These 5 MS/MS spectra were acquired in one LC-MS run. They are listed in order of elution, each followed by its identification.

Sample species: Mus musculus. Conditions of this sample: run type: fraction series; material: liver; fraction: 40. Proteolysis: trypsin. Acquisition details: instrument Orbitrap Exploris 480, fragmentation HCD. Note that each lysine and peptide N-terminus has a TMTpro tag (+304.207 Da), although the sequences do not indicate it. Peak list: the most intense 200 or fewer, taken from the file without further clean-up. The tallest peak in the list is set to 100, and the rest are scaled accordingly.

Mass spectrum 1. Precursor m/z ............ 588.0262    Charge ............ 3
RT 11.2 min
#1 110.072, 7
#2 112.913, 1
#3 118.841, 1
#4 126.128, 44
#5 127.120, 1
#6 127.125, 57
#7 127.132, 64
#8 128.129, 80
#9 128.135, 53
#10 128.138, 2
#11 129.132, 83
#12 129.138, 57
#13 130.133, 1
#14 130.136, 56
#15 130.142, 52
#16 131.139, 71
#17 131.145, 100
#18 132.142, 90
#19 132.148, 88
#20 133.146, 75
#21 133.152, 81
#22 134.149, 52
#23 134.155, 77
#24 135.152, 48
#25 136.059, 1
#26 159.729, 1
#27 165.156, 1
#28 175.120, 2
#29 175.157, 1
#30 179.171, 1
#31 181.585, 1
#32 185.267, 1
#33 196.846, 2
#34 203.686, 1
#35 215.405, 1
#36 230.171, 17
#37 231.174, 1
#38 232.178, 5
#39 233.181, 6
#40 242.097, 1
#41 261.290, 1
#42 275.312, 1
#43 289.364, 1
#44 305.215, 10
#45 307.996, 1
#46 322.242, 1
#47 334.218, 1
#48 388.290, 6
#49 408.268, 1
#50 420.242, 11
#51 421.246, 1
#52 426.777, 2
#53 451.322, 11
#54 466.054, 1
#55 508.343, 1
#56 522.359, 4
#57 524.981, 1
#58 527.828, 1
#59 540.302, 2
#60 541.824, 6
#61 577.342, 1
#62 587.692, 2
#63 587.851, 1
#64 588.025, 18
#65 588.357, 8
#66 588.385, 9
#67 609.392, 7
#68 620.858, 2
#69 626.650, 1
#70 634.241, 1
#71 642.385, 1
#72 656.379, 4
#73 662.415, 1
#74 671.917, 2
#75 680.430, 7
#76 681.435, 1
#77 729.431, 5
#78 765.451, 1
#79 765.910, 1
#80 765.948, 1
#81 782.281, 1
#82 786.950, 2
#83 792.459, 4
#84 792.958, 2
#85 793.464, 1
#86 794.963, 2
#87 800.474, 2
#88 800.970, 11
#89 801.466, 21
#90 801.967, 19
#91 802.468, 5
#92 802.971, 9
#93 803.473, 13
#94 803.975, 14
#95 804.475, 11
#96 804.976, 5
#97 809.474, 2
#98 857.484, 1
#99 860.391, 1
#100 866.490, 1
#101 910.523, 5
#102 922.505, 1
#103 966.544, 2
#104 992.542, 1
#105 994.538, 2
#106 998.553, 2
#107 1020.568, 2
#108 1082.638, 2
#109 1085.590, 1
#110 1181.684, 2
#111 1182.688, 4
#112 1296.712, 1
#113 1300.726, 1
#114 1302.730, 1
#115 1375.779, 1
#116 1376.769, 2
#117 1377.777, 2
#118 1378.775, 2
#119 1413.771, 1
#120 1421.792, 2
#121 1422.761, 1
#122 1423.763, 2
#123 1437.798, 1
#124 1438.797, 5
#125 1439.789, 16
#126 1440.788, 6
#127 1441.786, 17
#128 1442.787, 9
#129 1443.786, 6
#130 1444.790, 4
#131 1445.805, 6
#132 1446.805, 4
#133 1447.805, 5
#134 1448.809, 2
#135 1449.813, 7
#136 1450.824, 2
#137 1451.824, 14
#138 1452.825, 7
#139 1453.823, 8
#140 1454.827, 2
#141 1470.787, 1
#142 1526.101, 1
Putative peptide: DKTEASAK (high, 99%)
PTMs: only the fixed ones
Bond coverage: 7 of 7
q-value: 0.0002
Species: Mus musculus
Peak assignments: {"451.32": "y1", "522.36": "y2", "609.39": "y3", "680.43": "y4", "809.47": "y5", "910.52": "y6", "671.92": "y7²⁺", "420.24": "b1", "426.78": "b2²⁺", "1082.64": "b4", "541.82": "b4²⁺", "577.34": "b5²⁺", "620.86": "b6²⁺", "656.38": "b7²⁺", "662.42": "y4-H2O", "588.03": "precursor³⁺", "305.22": "intact tag", "126.13": "reporter", "127.12": "reporter", "127.13": "reporter", "127.13": "reporter", "128.13": "reporter", "128.14": "reporter", "128.14": "reporter", "129.13": "reporter", "129.14": "reporter", "130.13": "reporter", "130.14": "reporter", "130.14": "reporter", "131.14": "reporter", "131.15": "reporter", "132.14": "reporter", "132.15": "reporter", "133.15": "reporter", "133.15": "reporter", "134.15": "reporter", "134.16": "reporter", "135.15": "reporter", "421.25": "b1 M+1", "588.36": "precursor³⁺ M+1", "681.44": "y4 M+1"}

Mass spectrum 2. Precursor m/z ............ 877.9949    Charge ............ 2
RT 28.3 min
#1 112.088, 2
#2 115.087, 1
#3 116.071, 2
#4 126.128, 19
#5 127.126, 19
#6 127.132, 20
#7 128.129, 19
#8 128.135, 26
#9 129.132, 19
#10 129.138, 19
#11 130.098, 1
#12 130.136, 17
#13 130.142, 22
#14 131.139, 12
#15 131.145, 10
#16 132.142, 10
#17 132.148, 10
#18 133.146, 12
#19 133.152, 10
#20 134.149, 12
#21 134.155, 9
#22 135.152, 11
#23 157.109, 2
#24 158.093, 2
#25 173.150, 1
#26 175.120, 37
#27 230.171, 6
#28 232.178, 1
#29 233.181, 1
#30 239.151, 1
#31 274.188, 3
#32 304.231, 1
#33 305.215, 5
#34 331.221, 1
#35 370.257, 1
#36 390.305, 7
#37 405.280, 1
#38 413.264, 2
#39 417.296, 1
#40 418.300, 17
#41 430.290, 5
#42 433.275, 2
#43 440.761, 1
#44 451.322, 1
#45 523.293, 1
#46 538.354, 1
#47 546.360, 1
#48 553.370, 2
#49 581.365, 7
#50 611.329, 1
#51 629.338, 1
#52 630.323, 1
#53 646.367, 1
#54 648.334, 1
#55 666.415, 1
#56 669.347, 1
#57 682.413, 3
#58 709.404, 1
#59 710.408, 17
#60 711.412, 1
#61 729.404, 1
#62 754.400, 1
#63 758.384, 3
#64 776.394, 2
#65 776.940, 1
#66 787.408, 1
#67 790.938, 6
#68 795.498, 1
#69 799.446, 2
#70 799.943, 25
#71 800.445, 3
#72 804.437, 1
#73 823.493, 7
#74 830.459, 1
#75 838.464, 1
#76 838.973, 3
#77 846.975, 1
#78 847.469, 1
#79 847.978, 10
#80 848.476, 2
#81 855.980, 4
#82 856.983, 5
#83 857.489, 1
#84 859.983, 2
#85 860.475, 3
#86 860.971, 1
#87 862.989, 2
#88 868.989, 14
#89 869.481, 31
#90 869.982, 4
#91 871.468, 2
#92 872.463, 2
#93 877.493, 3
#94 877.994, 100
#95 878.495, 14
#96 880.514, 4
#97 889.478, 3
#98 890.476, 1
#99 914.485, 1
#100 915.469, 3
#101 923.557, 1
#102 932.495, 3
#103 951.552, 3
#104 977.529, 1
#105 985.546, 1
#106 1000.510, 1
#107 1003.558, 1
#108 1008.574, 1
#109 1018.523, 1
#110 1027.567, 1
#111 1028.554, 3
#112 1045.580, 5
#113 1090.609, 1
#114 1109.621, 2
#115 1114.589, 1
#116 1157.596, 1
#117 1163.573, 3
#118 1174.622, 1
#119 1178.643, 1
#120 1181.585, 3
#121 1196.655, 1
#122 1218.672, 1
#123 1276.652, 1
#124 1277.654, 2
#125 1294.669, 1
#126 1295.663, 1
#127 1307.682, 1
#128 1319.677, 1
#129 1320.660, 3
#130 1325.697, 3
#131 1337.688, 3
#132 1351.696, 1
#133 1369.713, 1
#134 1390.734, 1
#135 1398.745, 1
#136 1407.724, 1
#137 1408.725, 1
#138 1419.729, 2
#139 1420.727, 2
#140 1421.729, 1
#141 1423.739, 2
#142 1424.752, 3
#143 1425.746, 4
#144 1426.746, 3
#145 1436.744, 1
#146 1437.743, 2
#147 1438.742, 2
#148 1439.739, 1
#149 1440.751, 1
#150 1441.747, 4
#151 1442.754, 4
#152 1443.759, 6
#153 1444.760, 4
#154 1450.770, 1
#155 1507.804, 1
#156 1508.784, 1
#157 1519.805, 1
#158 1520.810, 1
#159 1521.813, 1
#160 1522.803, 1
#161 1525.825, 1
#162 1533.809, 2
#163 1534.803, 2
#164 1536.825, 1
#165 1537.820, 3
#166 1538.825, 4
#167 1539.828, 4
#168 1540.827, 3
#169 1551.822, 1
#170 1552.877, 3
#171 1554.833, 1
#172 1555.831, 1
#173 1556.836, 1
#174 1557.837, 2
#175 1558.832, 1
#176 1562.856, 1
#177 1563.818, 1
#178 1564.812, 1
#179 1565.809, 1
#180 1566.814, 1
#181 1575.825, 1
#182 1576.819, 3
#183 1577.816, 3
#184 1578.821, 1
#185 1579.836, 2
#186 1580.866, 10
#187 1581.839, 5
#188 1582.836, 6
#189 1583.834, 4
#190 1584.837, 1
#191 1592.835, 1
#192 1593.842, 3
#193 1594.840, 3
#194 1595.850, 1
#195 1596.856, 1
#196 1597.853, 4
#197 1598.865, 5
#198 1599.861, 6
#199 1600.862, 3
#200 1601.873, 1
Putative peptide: LYEIGAGTSEVRR (high, 99%)
PTMs: only the fixed ones
Bond coverage: 12 of 12
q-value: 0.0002
Species: Mus musculus
Peak assignments: {"175.12": "y1", "331.22": "y2", "430.29": "y3", "646.37": "y5", "804.44": "y7", "932.50": "y9", "1045.58": "y10", "523.29": "y10²⁺", "1174.62": "y11", "1337.69": "y12", "669.35": "y12²⁺", "418.30": "b1", "581.37": "b2", "710.41": "b3", "823.49": "b4", "880.51": "b5", "951.55": "b6", "1008.57": "b7", "1109.62": "b8", "1196.66": "b9", "1325.70": "b10", "1580.87": "b12", "790.94": "b12²⁺", "157.11": "y1-H2O", "158.09": "y1-NH3", "413.26": "y3-NH3", "629.34": "y5-NH3", "729.40": "y6-H2O", "787.41": "y7-NH3", "914.49": "y9-H2O", "915.47": "y9-NH3", "1027.57": "y10-H2O", "1028.55": "y10-NH3", "1157.60": "y11-NH3", "1319.68": "y12-H2O", "1320.66": "y12-NH3", "1178.64": "b9-H2O", "1307.68": "b10-H2O", "1562.86": "b12-H2O", "390.31": "a1", "553.37": "a2", "682.41": "a3", "795.50": "a4", "923.56": "a6", "1552.88": "a12", "868.99": "precursor-H2O²⁺", "869.48": "precursor-NH3²⁺", "877.99": "precursor²⁺", "112.09": "Imm-R-NH3", "305.22": "intact tag", "126.13": "reporter", "127.13": "reporter", "127.13": "reporter", "128.13": "reporter", "128.14": "reporter", "129.13": "reporter", "129.14": "reporter", "130.14": "reporter", "130.14": "reporter", "131.14": "reporter", "131.15": "reporter", "132.14": "reporter", "132.15": "reporter", "133.15": "reporter", "133.15": "reporter", "134.15": "reporter", "134.16": "reporter", "135.15": "reporter", "711.41": "b3 M+1", "869.98": "precursor-NH3²⁺ M+1", "878.50": "precursor²⁺ M+1"}
Probable co-eluting peptide: QLTSENLQSK/2 at m/z 878.51, with y1 451.32, y2 538.35, b2 546.36, y3 666.42, b6 977.53, b7 1090.61, b8 1218.67

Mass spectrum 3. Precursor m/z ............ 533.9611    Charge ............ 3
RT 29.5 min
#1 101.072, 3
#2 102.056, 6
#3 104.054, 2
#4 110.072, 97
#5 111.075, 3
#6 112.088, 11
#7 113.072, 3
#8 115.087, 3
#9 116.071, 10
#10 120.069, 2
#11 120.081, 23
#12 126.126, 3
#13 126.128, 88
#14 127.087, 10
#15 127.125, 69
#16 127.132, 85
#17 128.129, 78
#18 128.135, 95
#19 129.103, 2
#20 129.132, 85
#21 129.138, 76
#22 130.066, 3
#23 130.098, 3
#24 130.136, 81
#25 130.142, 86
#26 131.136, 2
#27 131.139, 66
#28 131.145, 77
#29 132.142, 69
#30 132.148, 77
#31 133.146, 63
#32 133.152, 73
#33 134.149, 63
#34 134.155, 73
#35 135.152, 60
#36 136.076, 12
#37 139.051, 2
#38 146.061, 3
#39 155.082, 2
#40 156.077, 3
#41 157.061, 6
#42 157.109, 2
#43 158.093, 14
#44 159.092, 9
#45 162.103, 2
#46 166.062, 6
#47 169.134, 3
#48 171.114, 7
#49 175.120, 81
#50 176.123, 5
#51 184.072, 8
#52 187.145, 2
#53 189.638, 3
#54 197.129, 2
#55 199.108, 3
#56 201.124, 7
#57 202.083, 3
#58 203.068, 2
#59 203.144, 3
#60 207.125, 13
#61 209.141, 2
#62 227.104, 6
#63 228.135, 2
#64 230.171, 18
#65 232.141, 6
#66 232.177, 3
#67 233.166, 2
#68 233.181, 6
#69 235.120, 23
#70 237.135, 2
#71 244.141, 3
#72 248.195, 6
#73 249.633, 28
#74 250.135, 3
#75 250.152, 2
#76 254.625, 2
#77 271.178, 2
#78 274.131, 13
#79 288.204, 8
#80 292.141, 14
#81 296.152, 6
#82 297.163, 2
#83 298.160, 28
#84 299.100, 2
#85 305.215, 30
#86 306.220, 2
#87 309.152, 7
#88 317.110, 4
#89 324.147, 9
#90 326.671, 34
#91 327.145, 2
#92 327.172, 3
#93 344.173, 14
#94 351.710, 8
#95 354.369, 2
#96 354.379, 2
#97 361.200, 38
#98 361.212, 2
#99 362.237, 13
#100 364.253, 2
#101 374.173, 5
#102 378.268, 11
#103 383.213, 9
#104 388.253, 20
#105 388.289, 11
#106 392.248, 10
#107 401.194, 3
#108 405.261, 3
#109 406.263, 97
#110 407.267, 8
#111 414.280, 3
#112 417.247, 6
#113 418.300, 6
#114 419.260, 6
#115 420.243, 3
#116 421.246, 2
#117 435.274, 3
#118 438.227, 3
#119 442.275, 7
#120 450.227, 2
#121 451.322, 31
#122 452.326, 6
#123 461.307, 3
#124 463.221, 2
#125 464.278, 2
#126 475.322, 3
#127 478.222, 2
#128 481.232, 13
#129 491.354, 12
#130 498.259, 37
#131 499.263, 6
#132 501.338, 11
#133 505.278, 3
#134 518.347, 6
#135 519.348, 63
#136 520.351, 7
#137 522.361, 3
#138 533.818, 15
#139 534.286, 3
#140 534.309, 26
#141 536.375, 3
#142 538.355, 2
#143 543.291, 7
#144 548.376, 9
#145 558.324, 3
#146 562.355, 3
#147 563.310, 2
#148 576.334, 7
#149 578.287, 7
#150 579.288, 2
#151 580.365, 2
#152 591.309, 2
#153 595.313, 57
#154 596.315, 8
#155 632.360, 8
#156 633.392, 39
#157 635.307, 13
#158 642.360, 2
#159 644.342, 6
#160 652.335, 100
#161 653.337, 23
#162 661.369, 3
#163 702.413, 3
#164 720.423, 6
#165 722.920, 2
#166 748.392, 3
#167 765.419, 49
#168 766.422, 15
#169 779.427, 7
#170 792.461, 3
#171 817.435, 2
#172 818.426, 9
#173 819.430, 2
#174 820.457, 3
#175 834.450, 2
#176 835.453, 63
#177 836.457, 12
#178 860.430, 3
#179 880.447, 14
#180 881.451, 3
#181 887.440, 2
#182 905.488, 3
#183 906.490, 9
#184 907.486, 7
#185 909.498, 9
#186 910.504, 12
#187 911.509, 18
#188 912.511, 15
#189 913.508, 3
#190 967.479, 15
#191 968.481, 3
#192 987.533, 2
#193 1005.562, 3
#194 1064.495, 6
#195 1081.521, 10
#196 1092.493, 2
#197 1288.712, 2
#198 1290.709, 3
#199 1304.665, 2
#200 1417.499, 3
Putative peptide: TLNSDLGPHWR (high, 99%)
PTMs: only the fixed ones
Bond coverage: 10 of 10
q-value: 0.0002
Species: Mus musculus
Peak assignments: {"175.12": "y1", "361.20": "y2", "498.26": "y3", "249.63": "y3²⁺", "595.31": "y4", "298.16": "y4²⁺", "652.34": "y5", "326.67": "y5²⁺", "765.42": "y6", "383.21": "y6²⁺", "880.45": "y7", "967.48": "y8", "1081.52": "y9", "406.26": "b1", "519.35": "b2", "633.39": "b3", "720.42": "b4", "835.45": "b5", "1005.56": "b7", "157.11": "y1-H2O", "158.09": "y1-NH3", "344.17": "y2-NH3", "481.23": "y3-NH3", "578.29": "y4-NH3", "635.31": "y5-NH3", "748.39": "y6-NH3", "1064.50": "y9-NH3", "501.34": "b2-H2O", "702.41": "b4-H2O", "817.44": "b5-H2O", "818.43": "b5-NH3", "378.27": "a1", "491.35": "a2", "127.09": "int GP-CO", "155.08": "int GP", "171.11": "int LG", "184.07": "int NS-H2O", "202.08": "int NS", "203.07": "int SD", "207.13": "int PH-CO", "228.14": "int LN", "235.12": "int PH", "292.14": "int GPH", "296.15": "int HW-CO", "299.10": "int NSD-H2O", "317.11": "int NSD", "324.15": "int HW", "478.22": "int GPHW", "110.07": "Imm-H", "112.09": "Imm-R-NH3", "159.09": "Imm-W", "305.22": "intact tag", "126.13": "reporter", "126.13": "reporter", "127.13": "reporter", "127.13": "reporter", "128.13": "reporter", "128.14": "reporter", "129.13": "reporter", "129.14": "reporter", "130.14": "reporter", "130.14": "reporter", "131.14": "reporter", "131.14": "reporter", "131.15": "reporter", "132.14": "reporter", "132.15": "reporter", "133.15": "reporter", "133.15": "reporter", "134.15": "reporter", "134.16": "reporter", "135.15": "reporter", "111.08": "Imm-H M+1", "176.12": "y1 M+1", "250.14": "y3²⁺ M+1", "306.22": "intact tag M+1", "327.17": "y5²⁺ M+1", "407.27": "b1 M+1", "499.26": "y3 M+1", "520.35": "b2 M+1", "579.29": "y4-NH3 M+1", "596.32": "y4 M+1", "653.34": "y5 M+1", "766.42": "y6 M+1", "819.43": "b5-NH3 M+1", "836.46": "b5 M+1", "881.45": "y7 M+1", "968.48": "y8 M+1"}

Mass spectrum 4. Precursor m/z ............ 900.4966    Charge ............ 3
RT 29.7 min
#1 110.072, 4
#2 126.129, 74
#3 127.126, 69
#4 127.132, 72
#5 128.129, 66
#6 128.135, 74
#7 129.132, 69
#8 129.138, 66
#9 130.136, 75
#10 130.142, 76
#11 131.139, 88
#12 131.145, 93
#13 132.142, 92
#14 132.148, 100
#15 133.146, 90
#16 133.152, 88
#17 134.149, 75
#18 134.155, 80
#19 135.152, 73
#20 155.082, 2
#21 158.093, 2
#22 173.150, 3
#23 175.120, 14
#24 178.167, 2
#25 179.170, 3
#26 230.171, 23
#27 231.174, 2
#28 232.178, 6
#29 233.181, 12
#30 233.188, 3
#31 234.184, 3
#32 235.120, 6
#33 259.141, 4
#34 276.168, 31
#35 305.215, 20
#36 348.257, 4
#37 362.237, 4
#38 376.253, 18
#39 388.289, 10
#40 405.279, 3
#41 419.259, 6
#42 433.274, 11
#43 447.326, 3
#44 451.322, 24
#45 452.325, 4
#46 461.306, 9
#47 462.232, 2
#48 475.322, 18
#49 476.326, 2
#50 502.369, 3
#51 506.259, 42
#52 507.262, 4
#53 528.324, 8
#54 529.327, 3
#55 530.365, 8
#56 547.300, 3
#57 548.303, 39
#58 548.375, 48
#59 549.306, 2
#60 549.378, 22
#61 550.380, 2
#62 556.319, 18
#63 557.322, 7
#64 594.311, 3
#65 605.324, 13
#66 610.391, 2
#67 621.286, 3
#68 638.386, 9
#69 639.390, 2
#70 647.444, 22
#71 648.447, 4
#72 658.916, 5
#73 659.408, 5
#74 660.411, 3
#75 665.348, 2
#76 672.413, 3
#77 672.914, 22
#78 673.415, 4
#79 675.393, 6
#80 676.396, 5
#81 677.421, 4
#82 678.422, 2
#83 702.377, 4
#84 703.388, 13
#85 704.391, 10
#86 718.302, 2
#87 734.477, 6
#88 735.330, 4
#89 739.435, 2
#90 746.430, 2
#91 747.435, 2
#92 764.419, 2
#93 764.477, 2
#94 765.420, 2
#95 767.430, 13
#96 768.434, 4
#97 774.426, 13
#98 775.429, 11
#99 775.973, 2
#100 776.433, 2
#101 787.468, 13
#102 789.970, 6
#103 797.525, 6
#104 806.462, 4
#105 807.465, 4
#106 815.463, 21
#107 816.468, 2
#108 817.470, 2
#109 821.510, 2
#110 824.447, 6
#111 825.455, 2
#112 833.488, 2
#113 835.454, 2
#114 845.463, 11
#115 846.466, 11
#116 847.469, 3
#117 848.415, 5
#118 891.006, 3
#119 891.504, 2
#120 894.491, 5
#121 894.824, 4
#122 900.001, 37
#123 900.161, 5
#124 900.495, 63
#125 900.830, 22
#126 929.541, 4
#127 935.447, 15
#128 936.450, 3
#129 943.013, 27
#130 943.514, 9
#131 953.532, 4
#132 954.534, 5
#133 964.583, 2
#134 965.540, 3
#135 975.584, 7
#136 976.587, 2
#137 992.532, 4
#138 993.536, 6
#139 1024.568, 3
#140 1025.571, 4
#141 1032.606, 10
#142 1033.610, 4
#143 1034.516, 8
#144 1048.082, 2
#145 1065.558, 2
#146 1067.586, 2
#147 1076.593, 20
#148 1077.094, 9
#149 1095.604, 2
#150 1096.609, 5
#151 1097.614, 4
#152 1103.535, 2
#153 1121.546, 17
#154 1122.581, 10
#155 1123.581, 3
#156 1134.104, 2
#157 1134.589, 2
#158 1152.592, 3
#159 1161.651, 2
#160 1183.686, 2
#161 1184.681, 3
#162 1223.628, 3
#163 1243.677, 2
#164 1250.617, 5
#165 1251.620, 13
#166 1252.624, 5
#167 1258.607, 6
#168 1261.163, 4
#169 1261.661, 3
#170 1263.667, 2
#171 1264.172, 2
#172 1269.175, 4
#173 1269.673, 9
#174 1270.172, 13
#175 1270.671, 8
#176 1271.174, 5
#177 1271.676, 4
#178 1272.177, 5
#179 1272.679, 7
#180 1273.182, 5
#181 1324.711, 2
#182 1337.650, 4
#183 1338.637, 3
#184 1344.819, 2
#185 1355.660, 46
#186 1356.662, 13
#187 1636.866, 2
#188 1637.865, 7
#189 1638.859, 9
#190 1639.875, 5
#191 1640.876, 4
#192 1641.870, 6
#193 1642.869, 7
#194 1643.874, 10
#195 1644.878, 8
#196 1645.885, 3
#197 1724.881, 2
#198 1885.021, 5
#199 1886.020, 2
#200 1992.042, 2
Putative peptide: QDGPLPKPHSVSLNDTETR (high, 99%)
PTMs: only the fixed ones
Bond coverage: 17 of 18
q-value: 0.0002
Species: Mus musculus
Peak assignments: {"175.12": "y1", "276.17": "y2", "506.26": "y4", "621.29": "y5", "735.33": "y6", "848.42": "y7", "935.45": "y8", "1034.52": "y9", "1121.55": "y10", "1258.61": "y11", "1355.66": "y12", "894.49": "y13²⁺", "1885.02": "y14", "943.01": "y14²⁺", "1048.08": "y16²⁺", "1076.59": "y17²⁺", "1134.10": "y18²⁺", "433.27": "b1", "548.30": "b2", "605.32": "b3", "702.38": "b4", "815.46": "b5", "1344.82": "b7", "672.91": "b7²⁺", "789.97": "b9²⁺", "833.49": "b10²⁺", "158.09": "y1-NH3", "259.14": "y2-NH3", "718.30": "y6-NH3", "1103.54": "y10-H2O", "1337.65": "y12-H2O", "1338.64": "y12-NH3", "1067.59": "y17-H2O²⁺", "405.28": "a1", "787.47": "a5", "900.50": "precursor³⁺", "155.08": "int GP", "235.12": "int PH", "502.37": "int PK-CO", "530.37": "int PK", "764.48": "int PKPH", "110.07": "Imm-H", "305.22": "intact tag", "126.13": "reporter", "127.13": "reporter", "127.13": "reporter", "128.13": "reporter", "128.14": "reporter", "129.13": "reporter", "129.14": "reporter", "130.14": "reporter", "130.14": "reporter", "131.14": "reporter", "131.15": "reporter", "132.14": "reporter", "132.15": "reporter", "133.15": "reporter", "133.15": "reporter", "134.15": "reporter", "134.16": "reporter", "135.15": "reporter", "507.26": "y4 M+1", "549.31": "b2 M+1", "673.42": "b7²⁺ M+1", "816.47": "b5 M+1", "817.47": "b5 M+2", "900.83": "precursor³⁺ M+1", "936.45": "y8 M+1", "943.51": "y14²⁺ M+1", "1077.09": "y17²⁺ M+1", "1356.66": "y12 M+1", "1886.02": "y14 M+1"}
Probable co-eluting peptide: GGHFAAFEEPK/2 at m/z 899.50, with b2 419.26, y1 451.32, y2 548.38, b3 556.32, y3 677.42, b4 703.39, b5 774.43, y4 806.46, b6 845.46, y5 953.53, b7 992.53, y6 1024.57, y7 1095.60, b9 1250.62

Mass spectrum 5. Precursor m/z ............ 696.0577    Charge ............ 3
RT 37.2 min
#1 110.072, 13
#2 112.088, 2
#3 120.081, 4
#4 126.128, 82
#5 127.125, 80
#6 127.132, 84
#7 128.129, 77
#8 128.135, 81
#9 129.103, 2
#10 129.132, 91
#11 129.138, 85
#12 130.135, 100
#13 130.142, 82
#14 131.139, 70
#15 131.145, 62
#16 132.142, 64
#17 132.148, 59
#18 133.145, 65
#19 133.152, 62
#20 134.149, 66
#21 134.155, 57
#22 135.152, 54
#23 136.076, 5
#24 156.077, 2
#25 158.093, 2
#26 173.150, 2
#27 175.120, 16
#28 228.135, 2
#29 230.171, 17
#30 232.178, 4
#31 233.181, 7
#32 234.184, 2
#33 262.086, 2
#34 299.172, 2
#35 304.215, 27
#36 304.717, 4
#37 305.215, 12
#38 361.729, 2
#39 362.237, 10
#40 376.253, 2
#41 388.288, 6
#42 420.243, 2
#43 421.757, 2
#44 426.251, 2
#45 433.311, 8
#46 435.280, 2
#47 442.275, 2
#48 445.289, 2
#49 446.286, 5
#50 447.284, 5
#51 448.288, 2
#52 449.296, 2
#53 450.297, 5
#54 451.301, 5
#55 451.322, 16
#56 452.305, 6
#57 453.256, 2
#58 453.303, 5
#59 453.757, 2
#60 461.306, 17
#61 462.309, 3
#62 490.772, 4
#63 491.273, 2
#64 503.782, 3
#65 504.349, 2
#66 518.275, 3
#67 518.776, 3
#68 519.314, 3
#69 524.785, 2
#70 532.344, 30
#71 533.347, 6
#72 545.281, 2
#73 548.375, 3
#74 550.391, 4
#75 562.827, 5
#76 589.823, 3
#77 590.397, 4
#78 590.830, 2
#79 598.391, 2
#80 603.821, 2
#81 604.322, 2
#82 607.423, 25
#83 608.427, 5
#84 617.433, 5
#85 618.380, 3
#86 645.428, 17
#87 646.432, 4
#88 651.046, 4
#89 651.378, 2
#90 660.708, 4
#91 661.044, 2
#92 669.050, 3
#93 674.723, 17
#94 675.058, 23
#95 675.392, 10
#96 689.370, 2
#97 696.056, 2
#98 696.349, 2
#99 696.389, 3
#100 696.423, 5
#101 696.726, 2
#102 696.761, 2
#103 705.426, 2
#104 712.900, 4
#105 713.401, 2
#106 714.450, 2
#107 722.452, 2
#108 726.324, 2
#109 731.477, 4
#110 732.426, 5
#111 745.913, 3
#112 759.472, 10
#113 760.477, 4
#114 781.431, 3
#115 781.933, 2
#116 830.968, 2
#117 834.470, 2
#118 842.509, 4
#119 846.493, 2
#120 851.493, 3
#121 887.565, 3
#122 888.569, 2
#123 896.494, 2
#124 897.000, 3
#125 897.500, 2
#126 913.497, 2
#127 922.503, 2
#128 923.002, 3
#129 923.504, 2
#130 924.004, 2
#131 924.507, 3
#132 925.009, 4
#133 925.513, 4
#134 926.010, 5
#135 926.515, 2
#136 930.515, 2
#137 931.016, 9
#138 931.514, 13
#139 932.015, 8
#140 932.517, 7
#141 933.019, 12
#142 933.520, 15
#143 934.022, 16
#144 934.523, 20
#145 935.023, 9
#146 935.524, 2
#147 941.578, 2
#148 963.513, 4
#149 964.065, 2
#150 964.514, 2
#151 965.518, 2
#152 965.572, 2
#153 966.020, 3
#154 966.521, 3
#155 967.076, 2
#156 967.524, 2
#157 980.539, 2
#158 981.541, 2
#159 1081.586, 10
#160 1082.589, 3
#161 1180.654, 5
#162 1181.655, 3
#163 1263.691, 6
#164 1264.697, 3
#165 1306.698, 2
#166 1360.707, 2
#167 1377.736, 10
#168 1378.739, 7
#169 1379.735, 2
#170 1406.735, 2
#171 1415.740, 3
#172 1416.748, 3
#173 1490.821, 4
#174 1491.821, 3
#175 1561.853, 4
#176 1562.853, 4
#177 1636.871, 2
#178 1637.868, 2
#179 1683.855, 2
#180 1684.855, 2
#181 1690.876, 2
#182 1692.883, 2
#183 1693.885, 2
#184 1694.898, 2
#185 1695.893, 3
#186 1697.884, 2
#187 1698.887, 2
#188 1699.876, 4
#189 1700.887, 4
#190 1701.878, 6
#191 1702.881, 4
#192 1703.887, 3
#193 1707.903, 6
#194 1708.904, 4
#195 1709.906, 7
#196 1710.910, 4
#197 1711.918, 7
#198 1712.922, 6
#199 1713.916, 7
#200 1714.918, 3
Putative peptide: GVAINM(+15.99)VTEEDKR (high, 99%)
PTMs: oxidation on M6
Bond coverage: 12 of 12
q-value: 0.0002
Species: Mus musculus
Peak assignments: {"175.12": "y1", "607.42": "y2", "304.22": "y2²⁺", "722.45": "y3", "361.73": "y3²⁺", "851.49": "y4", "426.25": "y4²⁺", "980.54": "y5", "490.77": "y5²⁺", "1081.59": "y6", "1180.65": "y7", "362.24": "b1", "461.31": "b2", "532.34": "b3", "645.43": "b4", "759.47": "b5", "158.09": "y1-NH3", "590.40": "y2-NH3", "705.43": "y3-NH3", "834.47": "y4-NH3", "963.51": "y5-NH3", "1263.69": "y8-CH4SO", "1377.74": "y9-CH4SO", "1490.82": "y10-CH4SO", "1561.85": "y11-CH4SO", "1707.90": "y12-NH3", "842.51": "b6-CH4SO", "941.58": "b7-CH4SO", "1415.74": "b11-CH4SO", "433.31": "a2", "504.35": "a3", "617.43": "a4", "731.48": "a5", "674.72": "precursor-CH4SO³⁺", "696.06": "precursor³⁺", "299.17": "int AIN", "112.09": "Imm-R-NH3", "305.22": "intact tag", "126.13": "reporter", "127.13": "reporter", "127.13": "reporter", "128.13": "reporter", "128.14": "reporter", "129.13": "reporter", "129.14": "reporter", "130.14": "reporter", "130.14": "reporter", "131.14": "reporter", "131.15": "reporter", "132.14": "reporter", "132.15": "reporter", "133.15": "reporter", "133.15": "reporter", "134.15": "reporter", "134.16": "reporter", "135.15": "reporter", "304.72": "y2²⁺ M+1", "462.31": "b2 M+1", "491.27": "y5²⁺ M+1", "533.35": "b3 M+1", "608.43": "y2 M+1", "646.43": "b4 M+1", "675.06": "precursor-CH4SO³⁺ M+1", "675.39": "precursor-CH4SO³⁺ M+2", "696.39": "precursor³⁺ M+1", "696.73": "precursor³⁺ M+2", "760.48": "b5 M+1", "964.51": "y5-NH3 M+1", "965.52": "y5-NH3 M+2", "981.54": "y5 M+1", "1082.59": "y6 M+1", "1181.66": "y7 M+1", "1264.70": "y8-CH4SO M+1", "1378.74": "y9-CH4SO M+1", "1379.74": "y9-CH4SO M+2", "1416.75": "b11-CH4SO M+1", "1491.82": "y10-CH4SO M+1", "1562.85": "y11-CH4SO M+1", "1708.90": "y12-NH3 M+1", "1709.91": "y12-NH3 M+2", "1710.91": "y12-NH3 M+3"}